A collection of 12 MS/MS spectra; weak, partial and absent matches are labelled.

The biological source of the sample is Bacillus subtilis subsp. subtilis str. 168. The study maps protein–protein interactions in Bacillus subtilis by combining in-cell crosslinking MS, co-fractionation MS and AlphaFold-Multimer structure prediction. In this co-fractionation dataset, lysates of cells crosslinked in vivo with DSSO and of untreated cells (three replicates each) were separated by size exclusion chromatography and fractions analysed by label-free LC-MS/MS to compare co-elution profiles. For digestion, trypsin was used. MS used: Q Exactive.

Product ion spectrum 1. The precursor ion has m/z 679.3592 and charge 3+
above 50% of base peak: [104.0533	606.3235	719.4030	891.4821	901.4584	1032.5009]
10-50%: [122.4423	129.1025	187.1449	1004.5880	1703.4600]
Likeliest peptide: GRMEILNSMLATLSESRK [0.90]
Modified residues: none
Chemical formula: C84H150N26O28S2
Error: +0.2 ppm
Order not fixed by the main ion series: G1-S8, A11-T12, S14-K18
Ion assignments: {"Imm-M": 104.0533, "y1-H2O": 129.1025, "y5": 606.3235, "y6": 719.4030, "y8": 891.4821, "b8": 901.4584, "y9": 1004.5880, "b9": 1032.5009}

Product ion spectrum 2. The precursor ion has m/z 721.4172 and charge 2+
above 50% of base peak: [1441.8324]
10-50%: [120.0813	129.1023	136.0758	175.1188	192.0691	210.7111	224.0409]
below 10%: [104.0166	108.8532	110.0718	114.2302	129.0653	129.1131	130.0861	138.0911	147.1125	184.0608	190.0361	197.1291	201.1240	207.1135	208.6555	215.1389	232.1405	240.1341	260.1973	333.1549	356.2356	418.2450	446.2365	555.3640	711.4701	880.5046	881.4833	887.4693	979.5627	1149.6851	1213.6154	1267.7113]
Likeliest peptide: AGFGLVADRPLIGR [0.99]
Modified residues: none
Chemical formula: C65H108N20O17
Error: -0.2 ppm
Order not fixed by the main ion series: A1-G2, F3-G4, V6-D8, P10-I12
Ion assignments: {"Imm-F": 120.0813, "b2": 129.0653, "Imm-R": 129.1131, "y1": 175.1188, "y2": 232.1405, "b4": 333.1549, "a5": 418.2450, "b5": 446.2365, "y5": 555.3640, "y6": 711.4701, "y8-NH3": 880.5046, "b9": 887.4693, "y9-NH3": 979.5627, "y11-NH3": 1149.6851, "b13": 1267.7113, "p": 1441.8324}

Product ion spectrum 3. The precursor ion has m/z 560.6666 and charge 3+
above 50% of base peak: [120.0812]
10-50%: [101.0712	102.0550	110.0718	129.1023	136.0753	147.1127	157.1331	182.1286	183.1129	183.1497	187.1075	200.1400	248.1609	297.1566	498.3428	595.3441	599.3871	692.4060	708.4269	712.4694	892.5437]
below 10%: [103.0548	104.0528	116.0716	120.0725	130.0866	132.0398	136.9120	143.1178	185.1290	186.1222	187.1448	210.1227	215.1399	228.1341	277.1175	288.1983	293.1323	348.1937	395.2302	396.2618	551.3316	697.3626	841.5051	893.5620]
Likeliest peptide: KGPIPAQFEITPILR [0.99]
Modified residues: none
Chemical formula: C79H130N20O20
Error: +0.6 ppm
Order not fixed by the main ion series: K1-G2, P3-I4, P5-Q7, P12-I13, L14-R15
Ion assignments: {"Imm-Q": 101.0712, "Imm-E": 102.0550, "Imm-F": 120.0812, "b2": 186.1222, "y2": 288.1983, "int PAQ": 297.1566, "b4": 396.2618, "y4": 498.3428, "y5": 599.3871, "b7": 692.4060, "y6": 712.4694, "y7": 841.5051}

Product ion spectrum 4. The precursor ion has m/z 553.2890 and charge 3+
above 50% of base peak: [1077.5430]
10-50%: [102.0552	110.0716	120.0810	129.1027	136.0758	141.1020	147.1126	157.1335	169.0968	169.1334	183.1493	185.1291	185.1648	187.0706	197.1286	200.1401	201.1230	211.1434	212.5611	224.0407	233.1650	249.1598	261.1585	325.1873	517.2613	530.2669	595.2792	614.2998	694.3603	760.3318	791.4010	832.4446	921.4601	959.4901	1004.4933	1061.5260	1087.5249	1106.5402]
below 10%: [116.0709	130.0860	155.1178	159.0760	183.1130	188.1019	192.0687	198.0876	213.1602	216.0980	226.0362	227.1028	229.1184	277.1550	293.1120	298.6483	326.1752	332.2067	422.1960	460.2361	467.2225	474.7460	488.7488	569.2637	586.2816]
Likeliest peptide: QLNTEIPAPVQYER [0.90]
Modified residues: none
Chemical formula: C73H116N20O24
Error: -1.2 ppm
Order not fixed by the main ion series: Q1-E5, P7-A8, P9-V10, Y12-R14
Ion assignments: {"Imm-E": 102.0552, "Imm-Y": 136.0758, "y3": 467.2225, "b5": 586.2816, "y4": 595.2792, "y6": 791.4010, "y8": 959.4901}

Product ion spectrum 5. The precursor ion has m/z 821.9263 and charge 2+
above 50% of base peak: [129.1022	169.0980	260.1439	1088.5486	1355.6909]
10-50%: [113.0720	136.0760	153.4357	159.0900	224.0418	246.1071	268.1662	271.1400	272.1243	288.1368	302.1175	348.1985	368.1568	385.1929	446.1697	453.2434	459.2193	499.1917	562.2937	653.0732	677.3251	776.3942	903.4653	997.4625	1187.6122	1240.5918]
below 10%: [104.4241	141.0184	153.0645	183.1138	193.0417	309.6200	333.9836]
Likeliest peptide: C[+71.0371]LPAVGQGALAIEC[+71.0371]R [0.90]
Ion assignments: {"a2": 260.1439, "int PAV": 268.1662, "b2": 288.1368, "b3": 385.1929, "int PAVGQ": 453.2434, "y8": 903.4653, "y10": 1088.5486, "y11": 1187.6122, "y13": 1355.6909}

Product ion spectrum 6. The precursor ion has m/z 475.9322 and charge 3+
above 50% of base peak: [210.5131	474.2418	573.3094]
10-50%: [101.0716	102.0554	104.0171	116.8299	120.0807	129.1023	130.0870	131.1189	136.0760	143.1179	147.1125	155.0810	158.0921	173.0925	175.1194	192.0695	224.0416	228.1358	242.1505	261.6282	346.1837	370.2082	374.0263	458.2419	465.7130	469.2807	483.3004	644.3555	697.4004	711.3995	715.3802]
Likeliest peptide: LQQVIEAAVQNGR [0.99]
Modified residues: none
Chemical formula: C60H104N20O20
Error: +0.8 ppm
Order not fixed by the main ion series: L1-Q2, I5-E6, N11-G12
Ion assignments: {"Imm-Q": 101.0716, "Imm-E": 102.0554, "y1-NH3": 158.0921, "y1": 175.1194, "b2": 242.1505, "y3": 346.1837, "b3": 370.2082, "b4": 469.2807, "y4": 474.2418, "y5": 573.3094, "y6": 644.3555, "b6": 711.3995, "y7": 715.3802}

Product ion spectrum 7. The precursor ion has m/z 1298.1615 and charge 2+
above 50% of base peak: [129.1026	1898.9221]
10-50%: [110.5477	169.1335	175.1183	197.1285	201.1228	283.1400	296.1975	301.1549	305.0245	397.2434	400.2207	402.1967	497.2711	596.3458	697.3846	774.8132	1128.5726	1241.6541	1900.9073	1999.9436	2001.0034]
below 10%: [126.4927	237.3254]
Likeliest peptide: DGKPVVTPSQDMVLGNYYLTLER [0.90]
Modified residues: none
Chemical formula: C115H183N29O37S
Error: +1.3 ppm
Order not fixed by the main ion series: D1-K3, P4-V5, P8-V13, G15-E22
Ion assignments: {"int PV-CO": 169.1335, "y1": 175.1183, "int PV": 197.1285, "int VT": 201.1228, "b3-H2O": 283.1400, "int PVV": 296.1975, "b3": 301.1549, "int PVVT": 397.2434, "y3-NH3": 400.2207, "b5": 497.2711, "b6": 596.3458, "b7": 697.3846, "y9": 1128.5726, "y10": 1241.6541, "y16": 1898.9221, "y17": 1999.9436}

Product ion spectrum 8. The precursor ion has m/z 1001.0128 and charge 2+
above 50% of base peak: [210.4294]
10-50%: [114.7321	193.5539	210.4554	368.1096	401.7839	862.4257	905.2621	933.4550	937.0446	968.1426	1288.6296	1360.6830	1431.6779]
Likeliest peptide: LSELQAANQIAATNAAQMR [0.60]; or something unlisted [0.40]
Ion assignments: {"y8": 862.4257, "y9": 933.4550, "y12": 1288.6296}

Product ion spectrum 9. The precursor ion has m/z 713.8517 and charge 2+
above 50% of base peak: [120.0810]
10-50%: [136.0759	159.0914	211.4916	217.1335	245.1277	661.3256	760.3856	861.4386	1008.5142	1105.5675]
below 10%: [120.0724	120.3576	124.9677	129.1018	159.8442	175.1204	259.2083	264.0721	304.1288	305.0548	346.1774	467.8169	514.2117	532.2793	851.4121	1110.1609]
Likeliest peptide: SSFPFTVENGSVR [0.99]
Modified residues: none
Chemical formula: C63H95N17O21
Error: +0.0 ppm
Order not fixed by the main ion series: S1-F3, N9-V12
Ion assignments: {"Imm-F": 120.0810, "y1": 175.1204, "int FP-CO": 217.1335, "int FP": 245.1277, "b3-H2O": 304.1288, "int PFT": 346.1774, "y5": 532.2793, "y6": 661.3256, "y7": 760.3856, "y8": 861.4386, "y9": 1008.5142, "y10": 1105.5675}

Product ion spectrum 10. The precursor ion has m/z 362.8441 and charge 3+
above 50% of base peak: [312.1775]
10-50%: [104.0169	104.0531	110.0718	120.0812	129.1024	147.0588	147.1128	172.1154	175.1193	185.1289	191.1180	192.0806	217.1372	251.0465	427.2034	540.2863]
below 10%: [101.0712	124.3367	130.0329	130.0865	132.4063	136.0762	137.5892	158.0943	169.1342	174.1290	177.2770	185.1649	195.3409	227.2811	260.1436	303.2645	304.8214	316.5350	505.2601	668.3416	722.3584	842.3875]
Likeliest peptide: MLC[+71.0371]QLDHR [0.90]
Ion assignments: {"Imm-Q": 101.0712, "Imm-M": 104.0531, "Imm-H": 110.0718, "y1-NH3": 158.0943, "y1": 175.1193, "a2": 217.1372, "y2": 312.1775, "y3": 427.2034, "y4": 540.2863, "y5": 668.3416, "y6": 842.3875}

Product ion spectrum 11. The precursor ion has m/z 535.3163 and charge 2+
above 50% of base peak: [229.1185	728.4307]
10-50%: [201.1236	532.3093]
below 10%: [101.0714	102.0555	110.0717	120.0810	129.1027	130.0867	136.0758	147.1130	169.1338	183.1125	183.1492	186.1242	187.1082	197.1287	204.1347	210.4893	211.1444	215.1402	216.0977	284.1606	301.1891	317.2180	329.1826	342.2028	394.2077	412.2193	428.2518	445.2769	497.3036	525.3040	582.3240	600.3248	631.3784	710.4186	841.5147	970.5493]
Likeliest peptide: DIKIIADPGK [0.60]; or DKIIIADPGK [0.15]; or something unlisted [0.25]
These differ by one swap of neighbours.
Ion assignments for the leading candidate: {"y1-H2O": 129.1027, "y1-NH3": 130.0867, "y1": 147.1130, "y2-H2O": 186.1242, "y2-NH3": 187.1082, "a2": 201.1236, "y2": 204.1347, "b2": 229.1185, "y3-NH3": 284.1606, "y3": 301.1891, "y6-H2O": 582.3240, "y8": 841.5147}

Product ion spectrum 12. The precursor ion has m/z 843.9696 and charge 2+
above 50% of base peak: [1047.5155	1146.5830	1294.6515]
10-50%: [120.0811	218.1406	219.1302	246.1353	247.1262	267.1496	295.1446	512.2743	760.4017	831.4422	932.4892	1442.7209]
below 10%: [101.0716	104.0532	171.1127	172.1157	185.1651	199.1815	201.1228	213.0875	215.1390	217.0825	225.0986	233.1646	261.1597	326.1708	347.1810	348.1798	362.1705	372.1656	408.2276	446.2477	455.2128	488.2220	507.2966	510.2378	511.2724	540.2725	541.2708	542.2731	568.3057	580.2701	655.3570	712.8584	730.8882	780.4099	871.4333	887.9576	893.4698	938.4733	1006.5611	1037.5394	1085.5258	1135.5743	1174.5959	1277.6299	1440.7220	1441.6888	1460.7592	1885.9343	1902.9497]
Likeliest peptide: ILPDIELTVITNSMK [0.90]
Modified residues: none
Chemical formula: C75H131N17O24S
Error: -1.6 ppm
Order not fixed by the main ion series: P3-I5, T8-I10, T11-K15
Ion assignments: {"Imm-M": 104.0532, "a2": 199.1815, "y3-H2O": 347.1810, "y10++": 568.3057, "y5": 580.2701, "y13++": 730.8882, "y8": 893.4698, "y9": 1006.5611, "y13": 1460.7592}